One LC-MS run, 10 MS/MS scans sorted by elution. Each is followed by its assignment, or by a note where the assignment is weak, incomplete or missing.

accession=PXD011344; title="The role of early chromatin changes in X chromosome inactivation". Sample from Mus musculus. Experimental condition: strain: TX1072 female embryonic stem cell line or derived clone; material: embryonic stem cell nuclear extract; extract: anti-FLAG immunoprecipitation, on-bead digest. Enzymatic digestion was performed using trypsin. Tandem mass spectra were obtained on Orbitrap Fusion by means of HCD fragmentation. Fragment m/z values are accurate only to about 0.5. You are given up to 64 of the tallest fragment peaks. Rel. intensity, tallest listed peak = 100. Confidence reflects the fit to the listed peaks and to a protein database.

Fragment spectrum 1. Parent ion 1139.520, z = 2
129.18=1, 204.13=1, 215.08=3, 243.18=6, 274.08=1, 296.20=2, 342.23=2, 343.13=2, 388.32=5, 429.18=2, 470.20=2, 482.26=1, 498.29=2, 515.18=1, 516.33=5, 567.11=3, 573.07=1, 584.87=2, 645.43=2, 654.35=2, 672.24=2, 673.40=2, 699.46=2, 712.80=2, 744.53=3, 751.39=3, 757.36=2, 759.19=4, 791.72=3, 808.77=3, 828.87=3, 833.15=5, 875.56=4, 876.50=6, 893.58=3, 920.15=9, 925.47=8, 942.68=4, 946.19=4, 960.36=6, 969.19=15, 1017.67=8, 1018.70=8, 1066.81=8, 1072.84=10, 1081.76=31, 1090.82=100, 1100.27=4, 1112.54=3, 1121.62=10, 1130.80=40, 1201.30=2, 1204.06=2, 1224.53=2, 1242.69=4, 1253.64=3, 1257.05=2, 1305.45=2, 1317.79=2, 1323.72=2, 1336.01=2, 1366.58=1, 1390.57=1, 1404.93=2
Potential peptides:
1. ELVSSSSSGSDS[+79.9663]DSEVEKKLK (60%)
2. ELVSSSSSGSDSDS[+79.9663]EVEKKLK (30%)
Protein match: Activated RNA polymerase II transcriptional coactivator p15 (Sub1, P11031); Species: Mus musculus
Ions assigned (best match):
129.18=1 "?", 204.13=1 "?", 215.08=3 "a_2", 243.18=6 "?", 274.08=1 "?", 296.20=2 "?", 342.23=2 "b_3", 343.13=2 "?", 388.32=5 "y_3", 429.18=2 "?", 470.20=2 "?", 482.26=1 "?", 498.29=2 "b_5-H2O", 515.18=1 "?", 516.33=5 "?", 567.11=3 "?", 573.07=1 "?", 584.87=2 "?", 645.43=2 "y_5", 654.35=2 "?", 672.24=2 "?", 673.40=2 "?", 699.46=2 "?", 712.80=2 "?", 744.53=3 "y_6", 751.39=3 "y_13++", 757.36=2 "?", 759.19=4 "?", 791.72=3 "?", 808.77=3 "?", 828.87=3 "?", 833.15=5 "y_16-H3PO4++", 875.56=4 "?", 876.50=6 "y_17-H3PO4++", 893.58=3 "?", 920.15=9 "y_18-H3PO4++", 925.47=8 "y_17++", 942.68=4 "y_8-H2O", 946.19=4 "?", 960.36=6 "?", 969.19=15 "y_18++", 1017.67=8 "b_20-H3PO4++", 1018.70=8 "y_19++", 1066.81=8 "b_20++ or y_20-NH3++", 1072.84=10 "?", 1081.76=31 "?", 1090.82=100 "p-H3PO4++", 1100.27=4 "?", 1112.54=3 "?", 1121.62=10 "?", 1130.80=40 "p-H2O++", 1201.30=2 "?", 1204.06=2 "?", 1224.53=2 "?", 1242.69=4 "y_10", 1253.64=3 "?", 1257.05=2 "?", 1305.45=2 "?", 1317.79=2 "?", 1323.72=2 "?", 1336.01=2 "?", 1366.58=1 "?", 1390.57=1 "?", 1404.93=2 "?"

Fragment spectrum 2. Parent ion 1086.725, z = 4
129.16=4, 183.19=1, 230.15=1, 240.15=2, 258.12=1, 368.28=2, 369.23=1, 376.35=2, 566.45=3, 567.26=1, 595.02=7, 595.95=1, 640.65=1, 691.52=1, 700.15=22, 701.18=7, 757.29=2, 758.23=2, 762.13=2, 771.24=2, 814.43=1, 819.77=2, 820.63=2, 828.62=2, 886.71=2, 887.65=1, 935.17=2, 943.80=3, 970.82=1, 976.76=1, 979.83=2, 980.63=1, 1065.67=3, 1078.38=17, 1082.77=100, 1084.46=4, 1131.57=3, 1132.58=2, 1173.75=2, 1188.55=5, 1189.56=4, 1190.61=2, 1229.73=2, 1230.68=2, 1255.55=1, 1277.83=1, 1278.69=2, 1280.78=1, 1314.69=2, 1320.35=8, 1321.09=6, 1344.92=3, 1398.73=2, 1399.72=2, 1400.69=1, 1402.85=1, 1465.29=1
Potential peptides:
1. QEKPVNGEDKGDSGVDTQNSEGNADEEDPLGPNCYYDKTK selected as M+1 (30%)
2. QEKPVN[+0.9840]GEDKGDSGVDTQNSEGNADEEDPLGPNCYYDKTK (20%)
3. QEKPVNGEDKGDSGVDTQNSEGN[+0.9840]ADEEDPLGPNCYYDKTK (15%)
4. QEKPVNGEDKGDSGVDTQN[+0.9840]SEGNADEEDPLGPNCYYDKTK (5%)
5. something unlisted (30%)
Ions assigned (best match):
129.16=4 "y_1-H2O", 183.19=1 "?", 230.15=1 "?", 240.15=2 "?", 258.12=1 "?", 368.28=2 "?", 369.23=1 "?", 376.35=2 "?", 566.45=3 "y_9++", 567.26=1 "?", 595.02=7 "y_10++", 595.95=1 "?", 640.65=1 "?", 691.52=1 "?", 700.15=22 "y_12++", 701.18=7 "?", 757.29=2 "?", 758.23=2 "b_22+++", 762.13=2 "?", 771.24=2 "b_15++", 814.43=1 "?", 819.77=2 "?", 820.63=2 "?", 828.62=2 "?", 886.71=2 "y_15++", 887.65=1 "?", 935.17=2 "?", 943.80=3 "y_16++", 970.82=1 "?", 976.76=1 "?", 979.83=2 "?", 980.63=1 "?", 1065.67=3 "?", 1078.38=17 "?", 1082.77=100 "?", 1084.46=4 "?", 1131.57=3 "y_9", 1132.58=2 "y_9 iso1", 1173.75=2 "?", 1188.55=5 "y_10", 1189.56=4 "y_10 iso1", 1190.61=2 "?", 1229.73=2 "?", 1230.68=2 "?", 1255.55=1 "?", 1277.83=1 "?", 1278.69=2 "?", 1280.78=1 "?", 1314.69=2 "?", 1320.35=8 "y_37+++", 1321.09=6 "?", 1344.92=3 "y_24++", 1398.73=2 "y_12", 1399.72=2 "?", 1400.69=1 "?", 1402.85=1 "?", 1465.29=1 "?"

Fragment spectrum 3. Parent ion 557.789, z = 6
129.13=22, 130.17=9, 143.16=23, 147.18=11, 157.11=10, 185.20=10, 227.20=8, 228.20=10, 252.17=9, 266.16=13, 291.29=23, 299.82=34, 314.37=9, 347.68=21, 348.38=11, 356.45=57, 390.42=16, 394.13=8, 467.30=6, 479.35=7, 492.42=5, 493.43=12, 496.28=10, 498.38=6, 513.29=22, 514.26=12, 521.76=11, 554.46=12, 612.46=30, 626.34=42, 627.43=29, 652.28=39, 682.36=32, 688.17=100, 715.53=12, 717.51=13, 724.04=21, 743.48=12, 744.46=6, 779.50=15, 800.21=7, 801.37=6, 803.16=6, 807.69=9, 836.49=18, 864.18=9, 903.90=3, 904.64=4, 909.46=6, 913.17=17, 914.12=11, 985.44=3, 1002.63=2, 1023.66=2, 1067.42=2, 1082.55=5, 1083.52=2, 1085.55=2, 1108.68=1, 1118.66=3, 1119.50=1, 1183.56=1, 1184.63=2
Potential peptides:
1. FNHNLLPSETVHKPELSSKTPTS[+79.9663]PKTLMK (85%)
2. FNHNLLPSETVHKPELSSKT[+79.9663]PTSPKTLMK (10%)
3. FNHNLLPSETVHKPELSSKTPT[+79.9663]SPKTLMK (5%)
Protein match: Tight junction protein 1 (Tjp1, P39447); Species: Mus musculus; Residues whose order the peaks leave open: F1-N4, L6-P7, S8-K13, P14-E15, S17-K19, T22-S23, P24-K25, T26-M28
Ions assigned (best match):
129.13=22 "y_1-H2O", 130.17=9 "?", 143.16=23 "?", 147.18=11 "y_1", 157.11=10 "?", 185.20=10 "?", 227.20=8 "?", 228.20=10 "?", 252.17=9 "?", 266.16=13 "?", 291.29=23 "?", 299.82=34 "?", 314.37=9 "?", 347.68=21 "?", 348.38=11 "?", 356.45=57 "?", 390.42=16 "?", 394.13=8 "y_7-H3PO4++", 467.30=6 "?", 479.35=7 "?", 492.42=5 "y_4", 493.43=12 "?", 496.28=10 "b_4-NH3", 498.38=6 "?", 513.29=22 "b_4", 514.26=12 "?", 521.76=11 "?", 554.46=12 "?", 612.46=30 "?", 626.34=42 "b_5", 627.43=29 "?", 652.28=39 "?", 682.36=32 "?", 688.17=100 "?", 715.53=12 "?", 717.51=13 "y_6", 724.04=21 "?", 743.48=12 "y_13++", 744.46=6 "?", 779.50=15 "?", 800.21=7 "y_14++", 801.37=6 "?", 803.16=6 "?", 807.69=9 "?", 836.49=18 "b_7", 864.18=9 "?", 903.90=3 "?", 904.64=4 "?", 909.46=6 "?", 913.17=17 "y_16++", 914.12=11 "?", 985.44=3 "y_8", 1002.63=2 "?", 1023.66=2 "?", 1067.42=2 "?", 1082.55=5 "y_9", 1083.52=2 "y_9 iso1", 1085.55=2 "y_10-H3PO4", 1108.68=1 "?", 1118.66=3 "?", 1119.50=1 "?", 1183.56=1 "y_10", 1184.63=2 "?"

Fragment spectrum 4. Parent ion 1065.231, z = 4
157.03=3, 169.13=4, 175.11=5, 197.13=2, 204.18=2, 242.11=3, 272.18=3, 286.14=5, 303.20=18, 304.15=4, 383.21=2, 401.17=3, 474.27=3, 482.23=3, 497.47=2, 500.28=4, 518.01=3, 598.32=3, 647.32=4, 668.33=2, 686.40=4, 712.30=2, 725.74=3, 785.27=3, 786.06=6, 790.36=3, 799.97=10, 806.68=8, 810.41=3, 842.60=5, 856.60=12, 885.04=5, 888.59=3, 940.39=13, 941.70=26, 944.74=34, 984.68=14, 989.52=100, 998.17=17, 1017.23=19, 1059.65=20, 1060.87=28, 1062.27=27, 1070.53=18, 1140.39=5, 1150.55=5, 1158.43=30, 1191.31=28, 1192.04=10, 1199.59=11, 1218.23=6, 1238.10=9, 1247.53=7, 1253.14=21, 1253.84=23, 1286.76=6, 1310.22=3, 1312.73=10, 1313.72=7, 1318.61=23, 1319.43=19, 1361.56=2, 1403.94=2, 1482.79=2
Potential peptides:
1. SSEPVWVDDHQGLMGHGTTITDKWETQ[+0.9840]ADSHYTQDQR selected as M+1 (50%)
2. SSEPVWVDDHQGLMGHGTTITDKWETQADSHYTQDQR selected as M+2 (40%)
3. something unlisted (10%)
Protein match: Tight junction protein ZO-3 (Tjp3, Q9QXY1); Species: Mus musculus
Ions assigned (best match):
157.03=3 "?", 169.13=4 "?", 175.11=5 "?", 197.13=2 "?", 204.18=2 "?", 242.11=3 "?", 272.18=3 "?", 286.14=5 "?", 303.20=18 "y_2", 304.15=4 "?", 383.21=2 "b_4-H2O", 401.17=3 "?", 474.27=3 "y_7++", 482.23=3 "b_5-H2O", 497.47=2 "?", 500.28=4 "b_5", 518.01=3 "y_8++", 598.32=3 "?", 647.32=4 "y_5", 668.33=2 "b_6-H2O", 686.40=4 "b_6", 712.30=2 "?", 725.74=3 "?", 785.27=3 "b_7", 786.06=6 "?", 790.36=3 "y_13++", 799.97=10 "?", 806.68=8 "?", 810.41=3 "y_6", 842.60=5 "?", 856.60=12 "?", 885.04=5 "?", 888.59=3 "b_16++", 940.39=13 "?", 941.70=26 "?", 944.74=34 "?", 984.68=14 "?", 989.52=100 "?", 998.17=17 "?", 1017.23=19 "?", 1059.65=20 "?", 1060.87=28 "p-H2O++++", 1062.27=27 "?", 1070.53=18 "?", 1140.39=5 "?", 1150.55=5 "?", 1158.43=30 "y_30+++", 1191.31=28 "y_31+++", 1192.04=10 "?", 1199.59=11 "?", 1218.23=6 "?", 1238.10=9 "?", 1247.53=7 "?", 1253.14=21 "?", 1253.84=23 "?", 1286.76=6 "?", 1310.22=3 "y_22++", 1312.73=10 "?", 1313.72=7 "?", 1318.61=23 "y_34+++", 1319.43=19 "?", 1361.56=2 "?", 1403.94=2 "?", 1482.79=2 "?"

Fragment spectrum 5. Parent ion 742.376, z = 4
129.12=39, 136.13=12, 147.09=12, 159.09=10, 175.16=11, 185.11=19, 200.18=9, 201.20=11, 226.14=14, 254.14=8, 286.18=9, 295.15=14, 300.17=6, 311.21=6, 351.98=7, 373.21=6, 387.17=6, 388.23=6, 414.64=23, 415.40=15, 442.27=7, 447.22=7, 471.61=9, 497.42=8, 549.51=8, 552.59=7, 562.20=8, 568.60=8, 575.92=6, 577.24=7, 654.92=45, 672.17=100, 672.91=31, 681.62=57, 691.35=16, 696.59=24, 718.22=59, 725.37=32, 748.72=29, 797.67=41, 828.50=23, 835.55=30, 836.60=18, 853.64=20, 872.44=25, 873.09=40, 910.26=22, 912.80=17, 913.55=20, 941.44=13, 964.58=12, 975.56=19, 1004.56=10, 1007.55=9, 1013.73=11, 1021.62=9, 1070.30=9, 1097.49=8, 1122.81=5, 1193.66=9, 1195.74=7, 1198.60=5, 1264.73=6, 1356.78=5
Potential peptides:
1. SPS[+79.9663]PQFAPQKLTDKPPLLIHEDNSAR (90%)
2. S[+79.9663]PSPQFAPQKLTDKPPLLIHEDNSAR (5%)
Protein match: Protein Shroom2 (Shroom2, A2ALU4); Species: Mus musculus; Residues whose order the peaks leave open: S1-P2, P4-Q5, A7-K10, T12-D13, K14-L18, N23-A25
Ions assigned (best match):
129.12=39 "?", 136.13=12 "?", 147.09=12 "?", 159.09=10 "?", 175.16=11 "y_1", 185.11=19 "b_2", 200.18=9 "?", 201.20=11 "?", 226.14=14 "?", 254.14=8 "b_3-H3PO4", 286.18=9 "?", 295.15=14 "?", 300.17=6 "?", 311.21=6 "?", 351.98=7 "b_3", 373.21=6 "?", 387.17=6 "?", 388.23=6 "?", 414.64=23 "y_7++", 415.40=15 "?", 442.27=7 "?", 447.22=7 "y_4", 471.61=9 "y_8++", 497.42=8 "y_13+++", 549.51=8 "?", 552.59=7 "?", 562.20=8 "y_5", 568.60=8 "?", 575.92=6 "?", 577.24=7 "b_5", 654.92=45 "?", 672.17=100 "?", 672.91=31 "?", 681.62=57 "y_12++ or b_12++", 691.35=16 "y_6", 696.59=24 "?", 718.22=59 "p-H3PO4++++", 725.37=32 "?", 748.72=29 "y_20+++", 797.67=41 "y_21+++", 828.50=23 "y_7", 835.55=30 "?", 836.60=18 "?", 853.64=20 "y_15++", 872.44=25 "?", 873.09=40 "?", 910.26=22 "y_16++", 912.80=17 "?", 913.55=20 "?", 941.44=13 "y_8", 964.58=12 "b_18-H3PO4++", 975.56=19 "?", 1004.56=10 "b_18-H2O++", 1007.55=9 "?", 1013.73=11 "b_18++", 1021.62=9 "?", 1070.30=9 "b_19++", 1097.49=8 "?", 1122.81=5 "?", 1193.66=9 "?", 1195.74=7 "y_21++", 1198.60=5 "?", 1264.73=6 "?", 1356.78=5 "?"

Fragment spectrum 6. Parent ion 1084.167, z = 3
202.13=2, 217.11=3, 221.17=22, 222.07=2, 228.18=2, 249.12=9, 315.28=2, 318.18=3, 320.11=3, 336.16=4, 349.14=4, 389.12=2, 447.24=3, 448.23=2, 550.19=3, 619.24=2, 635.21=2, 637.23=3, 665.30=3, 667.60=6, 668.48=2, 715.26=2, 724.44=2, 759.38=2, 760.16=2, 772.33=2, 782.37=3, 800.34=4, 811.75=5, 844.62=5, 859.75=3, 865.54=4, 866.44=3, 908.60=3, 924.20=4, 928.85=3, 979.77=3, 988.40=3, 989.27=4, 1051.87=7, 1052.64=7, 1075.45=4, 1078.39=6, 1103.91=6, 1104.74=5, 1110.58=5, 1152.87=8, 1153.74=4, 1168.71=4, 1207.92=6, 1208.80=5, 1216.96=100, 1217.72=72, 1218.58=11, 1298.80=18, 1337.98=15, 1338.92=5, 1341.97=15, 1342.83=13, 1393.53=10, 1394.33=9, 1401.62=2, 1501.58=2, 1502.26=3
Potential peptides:
1. TFSECSYPETEEEAEALPGR[+0.9840]DSLYRLEK (20%)
2. TFSECSYPETEEEAEALPGRDSLYRLEK selected as M+1 (20%)
3. something unlisted (60%)
Ions assigned (best match):
202.13=2 "?", 217.11=3 "?", 221.17=22 "a_2", 222.07=2 "?", 228.18=2 "?", 249.12=9 "b_2", 315.28=2 "?", 318.18=3 "b_3-H2O", 320.11=3 "?", 336.16=4 "b_3", 349.14=4 "?", 389.12=2 "?", 447.24=3 "b_4-H2O", 448.23=2 "?", 550.19=3 "?", 619.24=2 "?", 635.21=2 "?", 637.23=3 "b_6-H2O", 665.30=3 "?", 667.60=6 "?", 668.48=2 "?", 715.26=2 "?", 724.44=2 "?", 759.38=2 "?", 760.16=2 "y_13++", 772.33=2 "?", 782.37=3 "?", 800.34=4 "b_7-H2O", 811.75=5 "?", 844.62=5 "?", 859.75=3 "?", 865.54=4 "?", 866.44=3 "?", 908.60=3 "y_7", 924.20=4 "?", 928.85=3 "?", 979.77=3 "?", 988.40=3 "?", 989.27=4 "y_17++", 1051.87=7 "?", 1052.64=7 "?", 1075.45=4 "?", 1078.39=6 "p-H2O+++", 1103.91=6 "?", 1104.74=5 "?", 1110.58=5 "?", 1152.87=8 "?", 1153.74=4 "?", 1168.71=4 "y_20++", 1207.92=6 "?", 1208.80=5 "?", 1216.96=100 "y_21++", 1217.72=72 "?", 1218.58=11 "?", 1298.80=18 "y_22++", 1337.98=15 "?", 1338.92=5 "?", 1341.97=15 "y_23++", 1342.83=13 "?", 1393.53=10 "y_24++", 1394.33=9 "?", 1401.62=2 "?", 1501.58=2 "?", 1502.26=3 "?"

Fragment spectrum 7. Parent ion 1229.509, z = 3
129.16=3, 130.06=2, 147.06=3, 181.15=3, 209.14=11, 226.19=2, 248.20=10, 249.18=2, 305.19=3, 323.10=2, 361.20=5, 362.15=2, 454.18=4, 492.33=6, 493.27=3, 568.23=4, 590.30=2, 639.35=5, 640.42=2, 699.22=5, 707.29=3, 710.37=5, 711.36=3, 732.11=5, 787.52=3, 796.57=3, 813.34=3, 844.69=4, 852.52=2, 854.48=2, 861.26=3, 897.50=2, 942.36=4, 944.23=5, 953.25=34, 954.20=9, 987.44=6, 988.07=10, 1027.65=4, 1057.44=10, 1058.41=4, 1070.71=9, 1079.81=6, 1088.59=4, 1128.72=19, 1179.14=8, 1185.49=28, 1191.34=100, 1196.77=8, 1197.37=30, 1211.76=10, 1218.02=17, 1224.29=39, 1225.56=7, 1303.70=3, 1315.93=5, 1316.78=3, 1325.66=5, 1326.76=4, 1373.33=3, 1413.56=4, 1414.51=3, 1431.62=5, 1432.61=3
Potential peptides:
1. HANMNMNEDGESTPSS[+79.9663]PSEEHTATDNIAFMITK (80%)
2. HANMNMNEDGESTPS[+79.9663]SPSEEHTATDNIAFMITK (10%)
3. something unlisted (10%)
Ions assigned (best match):
129.16=3 "y_1-H2O", 130.06=2 "?", 147.06=3 "y_1", 181.15=3 "?", 209.14=11 "b_2", 226.19=2 "?", 248.20=10 "y_2", 249.18=2 "?", 305.19=3 "b_3-H2O", 323.10=2 "b_3", 361.20=5 "y_3", 362.15=2 "?", 454.18=4 "b_4", 492.33=6 "y_4", 493.27=3 "y_4 iso1", 568.23=4 "b_5", 590.30=2 "?", 639.35=5 "y_5", 640.42=2 "y_5 iso1", 699.22=5 "b_6", 707.29=3 "?", 710.37=5 "y_6", 711.36=3 "y_6 iso1", 732.11=5 "?", 787.52=3 "?", 796.57=3 "y_14++", 813.34=3 "b_7", 844.69=4 "?", 852.52=2 "?", 854.48=2 "?", 861.26=3 "?", 897.50=2 "?", 942.36=4 "b_8", 944.23=5 "?", 953.25=34 "y_17++", 954.20=9 "?", 987.44=6 "?", 988.07=10 "?", 1027.65=4 "?", 1057.44=10 "b_9", 1058.41=4 "b_9 iso1", 1070.71=9 "?", 1079.81=6 "?", 1088.59=4 "?", 1128.72=19 "y_20++", 1179.14=8 "y_21++", 1185.49=28 "?", 1191.34=100 "?", 1196.77=8 "?", 1197.37=30 "?", 1211.76=10 "?", 1218.02=17 "?", 1224.29=39 "?", 1225.56=7 "b_11-H2O", 1303.70=3 "?", 1315.93=5 "?", 1316.78=3 "?", 1325.66=5 "y_12", 1326.76=4 "?", 1373.33=3 "y_25++", 1413.56=4 "b_13-H2O", 1414.51=3 "?", 1431.62=5 "b_13", 1432.61=3 "?"

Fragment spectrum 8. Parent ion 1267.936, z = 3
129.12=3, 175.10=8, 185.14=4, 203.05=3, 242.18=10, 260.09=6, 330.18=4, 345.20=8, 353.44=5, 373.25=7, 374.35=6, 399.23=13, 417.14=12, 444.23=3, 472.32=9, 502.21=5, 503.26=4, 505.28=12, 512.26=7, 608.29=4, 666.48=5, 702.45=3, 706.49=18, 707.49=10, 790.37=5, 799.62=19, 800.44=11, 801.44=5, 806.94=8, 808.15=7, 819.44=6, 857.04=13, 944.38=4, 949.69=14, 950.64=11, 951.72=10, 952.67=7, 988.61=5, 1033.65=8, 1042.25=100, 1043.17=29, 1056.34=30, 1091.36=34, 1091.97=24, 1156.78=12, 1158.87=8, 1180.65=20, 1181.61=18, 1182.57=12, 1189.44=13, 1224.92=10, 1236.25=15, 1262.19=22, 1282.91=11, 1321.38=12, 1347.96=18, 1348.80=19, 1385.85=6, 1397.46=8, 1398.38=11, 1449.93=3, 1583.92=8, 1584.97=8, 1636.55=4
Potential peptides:
1. ISESIPYLKEGIESGDPGTDDGRFYFHLGDAMQR selected as M+1 (90%)
Protein match: Aspartyl/asparaginyl beta-hydroxylase (Asph, Q8BSY0); Species: Mus musculus; Residues whose order the peaks leave open: I1-E3, S4-I5, P6-L8, G11-I12, E13-D16, P17-D20, G22-F24, Y25-D30, A31-Q33
Ions assigned:
129.12=3 "?", 175.10=8 "y_1", 185.14=4 "?", 203.05=3 "?", 242.18=10 "?", 260.09=6 "?", 330.18=4 "b_3", 345.20=8 "?", 353.44=5 "?", 373.25=7 "?", 374.35=6 "?", 399.23=13 "b_4-H2O", 417.14=12 "b_4 or y_3-NH3", 444.23=3 "?", 472.32=9 "?", 502.21=5 "a_5", 503.26=4 "?", 505.28=12 "y_4", 512.26=7 "b_5-H2O", 608.29=4 "?", 666.48=5 "?", 702.45=3 "?", 706.49=18 "?", 707.49=10 "?", 790.37=5 "?", 799.62=19 "y_13++", 800.44=11 "?", 801.44=5 "?", 806.94=8 "?", 808.15=7 "?", 819.44=6 "?", 857.04=13 "y_14++", 944.38=4 "?", 949.69=14 "?", 950.64=11 "?", 951.72=10 "?", 952.67=7 "?", 988.61=5 "?", 1033.65=8 "?", 1042.25=100 "y_18++", 1043.17=29 "?", 1056.34=30 "?", 1091.36=34 "y_29+++", 1091.97=24 "?", 1156.78=12 "?", 1158.87=8 "?", 1180.65=20 "?", 1181.61=18 "?", 1182.57=12 "?", 1189.44=13 "?", 1224.92=10 "?", 1236.25=15 "y_22++", 1262.19=22 "?", 1282.91=11 "b_24++", 1321.38=12 "y_24++", 1347.96=18 "?", 1348.80=19 "?", 1385.85=6 "y_25++", 1397.46=8 "?", 1398.38=11 "?", 1449.93=3 "y_26++", 1583.92=8 "?", 1584.97=8 "?", 1636.55=4 "y_29++"

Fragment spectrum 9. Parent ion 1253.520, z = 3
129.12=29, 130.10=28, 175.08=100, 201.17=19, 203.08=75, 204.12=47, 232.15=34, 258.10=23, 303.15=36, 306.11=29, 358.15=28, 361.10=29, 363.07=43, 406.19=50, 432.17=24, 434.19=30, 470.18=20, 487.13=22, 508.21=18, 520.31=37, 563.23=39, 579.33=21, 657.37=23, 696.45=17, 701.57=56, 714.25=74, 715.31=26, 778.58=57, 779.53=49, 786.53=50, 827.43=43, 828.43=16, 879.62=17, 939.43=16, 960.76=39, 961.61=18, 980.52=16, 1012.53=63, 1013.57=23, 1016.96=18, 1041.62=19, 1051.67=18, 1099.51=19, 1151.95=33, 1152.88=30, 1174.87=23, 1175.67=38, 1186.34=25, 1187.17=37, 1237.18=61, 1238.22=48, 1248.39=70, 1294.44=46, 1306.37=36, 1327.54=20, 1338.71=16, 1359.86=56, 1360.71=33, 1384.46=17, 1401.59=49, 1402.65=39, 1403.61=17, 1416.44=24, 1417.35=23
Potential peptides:
1. MACGAEFS[-18.0106]M[+15.9949]LMDCKGNLYSFGCPEYGQLGHNSDGK (70%)
2. MACGAEFSM[+15.9949]LMD[-18.0106]CKGNLYSFGCPEYGQLGHNSDGK (10%)
3. something unlisted (20%)
Ions assigned (best match):
129.12=29 "y_1-H2O", 130.10=28 "?", 175.08=100 "a_2", 201.17=19 "?", 203.08=75 "b_2", 204.12=47 "y_2", 232.15=34 "?", 258.10=23 "?", 303.15=36 "?", 306.11=29 "b_3", 358.15=28 "y_7++", 361.10=29 "?", 363.07=43 "b_4", 406.19=50 "y_4", 432.17=24 "?", 434.19=30 "b_5", 470.18=20 "?", 487.13=22 "?", 508.21=18 "?", 520.31=37 "y_5", 563.23=39 "b_6", 579.33=21 "?", 657.37=23 "y_6", 696.45=17 "?", 701.57=56 "y_13++", 714.25=74 "y_7", 715.31=26 "y_7 iso1", 778.58=57 "?", 779.53=49 "?", 786.53=50 "?", 827.43=43 "y_8", 828.43=16 "y_8 iso1", 879.62=17 "?", 939.43=16 "?", 960.76=39 "?", 961.61=18 "?", 980.52=16 "?", 1012.53=63 "y_10", 1013.57=23 "y_10 iso1", 1016.96=18 "b_19-H2O++", 1041.62=19 "?", 1051.67=18 "?", 1099.51=19 "b_20++", 1151.95=33 "y_32+++", 1152.88=30 "?", 1174.87=23 "?", 1175.67=38 "y_11", 1186.34=25 "y_22++ or y_33+++", 1187.17=37 "?", 1237.18=61 "?", 1238.22=48 "?", 1248.39=70 "?", 1294.44=46 "?", 1306.37=36 "?", 1327.54=20 "?", 1338.71=16 "?", 1359.86=56 "?", 1360.71=33 "?", 1384.46=17 "?", 1401.59=49 "y_13", 1402.65=39 "?", 1403.61=17 "?", 1416.44=24 "?", 1417.35=23 "?"

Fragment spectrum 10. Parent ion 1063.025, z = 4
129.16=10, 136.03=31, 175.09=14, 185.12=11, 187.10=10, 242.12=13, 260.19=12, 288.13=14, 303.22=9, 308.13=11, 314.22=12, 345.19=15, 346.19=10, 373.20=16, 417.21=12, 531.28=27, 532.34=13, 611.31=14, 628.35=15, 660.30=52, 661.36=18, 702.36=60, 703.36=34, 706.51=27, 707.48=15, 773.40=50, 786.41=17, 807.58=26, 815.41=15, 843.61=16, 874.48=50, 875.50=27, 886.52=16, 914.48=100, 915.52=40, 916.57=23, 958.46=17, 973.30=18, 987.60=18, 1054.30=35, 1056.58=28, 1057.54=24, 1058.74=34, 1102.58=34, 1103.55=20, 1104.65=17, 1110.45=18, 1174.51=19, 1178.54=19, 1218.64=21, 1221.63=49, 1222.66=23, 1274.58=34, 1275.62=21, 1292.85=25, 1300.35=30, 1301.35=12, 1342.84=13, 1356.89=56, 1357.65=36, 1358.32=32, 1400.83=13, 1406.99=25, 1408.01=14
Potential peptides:
1. RLGDGEASQPPLPESPPQSQLNGGDALYVTADLTLENNQR selected as M+1 (65%)
2. RLGDGEASQPPLPESPPQSQLN[+0.9840]GGDALYVTADLTLENNQR (30%)
Protein match: Pleckstrin homology domain-containing family G member 3 (Plekhg3, Q4VAC9); Species: Mus musculus
Ions assigned (best match):
129.16=10 "a_1", 136.03=31 "Imm-Y", 175.09=14 "y_1", 185.12=11 "?", 187.10=10 "?", 242.12=13 "a_2", 260.19=12 "?", 288.13=14 "?", 303.22=9 "y_2", 308.13=11 "?", 314.22=12 "?", 345.19=15 "?", 346.19=10 "?", 373.20=16 "?", 417.21=12 "y_3", 531.28=27 "y_4", 532.34=13 "?", 611.31=14 "b_6-NH3 or b_12++", 628.35=15 "b_6", 660.30=52 "y_5", 661.36=18 "y_5 iso1", 702.36=60 "?", 703.36=34 "?", 706.51=27 "?", 707.48=15 "?", 773.40=50 "y_6", 786.41=17 "b_8", 807.58=26 "?", 815.41=15 "?", 843.61=16 "?", 874.48=50 "y_7", 875.50=27 "y_7 iso1", 886.52=16 "?", 914.48=100 "b_9", 915.52=40 "b_9 iso1", 916.57=23 "?", 958.46=17 "?", 973.30=18 "?", 987.60=18 "y_8", 1054.30=35 "?", 1056.58=28 "?", 1057.54=24 "?", 1058.74=34 "?", 1102.58=34 "y_9", 1103.55=20 "y_9 iso1", 1104.65=17 "?", 1110.45=18 "?", 1174.51=19 "?", 1178.54=19 "b_23++", 1218.64=21 "?", 1221.63=49 "b_12", 1222.66=23 "b_12 iso1", 1274.58=34 "y_11", 1275.62=21 "y_11 iso1", 1292.85=25 "?", 1300.35=30 "b_26++ or y_24-H2O++", 1301.35=12 "?", 1342.84=13 "?", 1356.89=56 "b_27++", 1357.65=36 "?", 1358.32=32 "?", 1400.83=13 "?", 1406.99=25 "?", 1408.01=14 "?"